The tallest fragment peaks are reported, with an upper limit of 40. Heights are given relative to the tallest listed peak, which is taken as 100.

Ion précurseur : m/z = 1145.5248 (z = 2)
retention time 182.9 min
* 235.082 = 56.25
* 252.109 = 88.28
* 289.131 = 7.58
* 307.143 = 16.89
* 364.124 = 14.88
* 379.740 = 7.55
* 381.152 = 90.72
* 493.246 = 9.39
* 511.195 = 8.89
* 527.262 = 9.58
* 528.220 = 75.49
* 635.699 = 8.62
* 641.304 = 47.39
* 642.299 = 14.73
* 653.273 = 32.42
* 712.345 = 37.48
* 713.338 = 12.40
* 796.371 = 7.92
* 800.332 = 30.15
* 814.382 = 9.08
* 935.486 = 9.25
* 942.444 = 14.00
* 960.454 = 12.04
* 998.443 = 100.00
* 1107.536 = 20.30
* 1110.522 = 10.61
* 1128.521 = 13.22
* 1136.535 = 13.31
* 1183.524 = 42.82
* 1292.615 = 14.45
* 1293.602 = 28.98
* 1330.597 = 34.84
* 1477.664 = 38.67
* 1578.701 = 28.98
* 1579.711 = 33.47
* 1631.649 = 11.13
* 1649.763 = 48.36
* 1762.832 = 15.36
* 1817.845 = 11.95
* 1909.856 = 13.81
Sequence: NHEFIATFFGQPTFC(cam)SVC(cam)K - very high, 99%
Molecular formula: C104H148N26O29S2
Calculated mass: 2289.0347 Da
Cleavages seen: 13 of 18
Protein match: Protein kinase C delta type (PRKCD, Q05655)
Residues the ladder does not order: N1-H2, G10-Q11, P12-T13, S16-V17, C18-K19
Assignments:
y2: 307.143
y4: 493.246
y5: 653.273
y6: 800.332
y8: 998.443
y10: 1183.524
y11: 1330.597
y12: 1477.664
y13: 1578.701
y14: 1649.763
y15: 1762.832
b2: 252.109
b3: 381.152
b4: 528.220
b5: 641.304
b6: 712.345
b8: 960.454
b9: 1107.536
b11: 1292.615
y2-H2O: 289.131
b2-NH3: 235.082
b3-NH3: 364.124
b4-NH3: 511.195
b7-NH3: 796.371
b8-H2O: 942.444
precursor-H2O 2+: 1136.535
internal HEFI: 527.262
y13 13C: 1579.711

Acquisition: The biological source of the sample is Homo sapiens. Sample conditions: material: peripheral blood mononuclear cell nuclear extract; treatment: none (nuclear proteome); extract: nuclear extract, FASP digest; method: label-free, SAX fractionation; fraction: SAX pH 4. Protease: trypsin. Fragmentation type: HCD.